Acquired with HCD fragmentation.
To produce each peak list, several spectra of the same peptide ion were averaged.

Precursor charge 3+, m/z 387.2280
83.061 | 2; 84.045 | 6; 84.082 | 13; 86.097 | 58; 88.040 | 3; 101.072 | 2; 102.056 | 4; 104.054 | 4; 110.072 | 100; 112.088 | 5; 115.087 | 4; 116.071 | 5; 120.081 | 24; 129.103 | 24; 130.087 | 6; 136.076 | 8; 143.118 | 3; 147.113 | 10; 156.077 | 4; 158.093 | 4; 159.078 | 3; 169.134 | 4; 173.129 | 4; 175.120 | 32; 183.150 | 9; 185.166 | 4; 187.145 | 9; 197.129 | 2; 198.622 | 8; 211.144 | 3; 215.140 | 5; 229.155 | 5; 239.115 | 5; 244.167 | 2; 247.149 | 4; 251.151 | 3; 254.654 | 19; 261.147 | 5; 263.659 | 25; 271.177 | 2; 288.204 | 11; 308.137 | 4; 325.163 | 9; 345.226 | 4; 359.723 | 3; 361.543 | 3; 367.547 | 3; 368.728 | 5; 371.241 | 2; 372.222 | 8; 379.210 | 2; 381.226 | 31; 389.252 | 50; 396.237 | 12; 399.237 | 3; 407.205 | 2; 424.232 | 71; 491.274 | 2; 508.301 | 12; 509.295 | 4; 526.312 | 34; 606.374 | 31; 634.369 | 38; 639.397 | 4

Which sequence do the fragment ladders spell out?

Precursor neutral mass is 1158.662 Da (m/z 387.2280, charge state 3+).

From the C-terminus, the y series, with water plus one proton (19.018) as its origin:
y1 175.120: +156.102 = R
y2 288.204: +113.084 = L/I
y3 389.252: +101.048 = T
y4 526.312: +137.060 = H
y5 639.397: +113.085 = L/I
From the last y ion to the intact peptide (MH+): 520.27 = a stretch that the mass alone does not identify

Reading the b ions from the N-terminus, with a proton (1.007) as the start:
b? 325.163: +324.156 = a stretch that the mass alone does not identify
b? 424.232: +99.069 = V
b? 634.369: +210.137 = a gap that fits L/I + P (order open)

Across the two ladders, b 424.232 to the complement of y 639.397: 97.05 = P

Together the steps give [324.156]VPLHTLR, with each open stretch written as its mass. Read L as L or I.

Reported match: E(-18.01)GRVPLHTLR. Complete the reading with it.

E(-18.01)GR weighs 324.155, for the gap of 324.156.
Its calculated mass is 1158.662 Da, and the precursor gives 1158.662.

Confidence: confident, 99%
Fragment ions: a1 84.045, L/I immonium 86.097, H immonium 110.072, R-NH3 immonium 112.088, y1-NH3 158.093, internal VP-CO 169.134, y1 175.120, internal PL-CO 183.150, internal TL-CO 187.145, internal VP 197.129, internal PL 211.144, internal TL 215.140, internal HT 239.115, internal LH 251.151, y4-H2O++ 254.654, b5++ 261.147, y4++ 263.659, y2-NH3 271.177, y2 288.204, b3-NH3 308.137, b3 325.163, y6-H2O++ 359.723, y6++ 368.728, y3-H2O 371.241, y3-NH3 372.222, precursor-H2O+++ 381.226, y3 389.252, a4 396.237, b4-NH3 407.205, b4 424.232, y4-H2O 508.301, y4 526.312, a6 606.374, b6 634.369, y5 639.397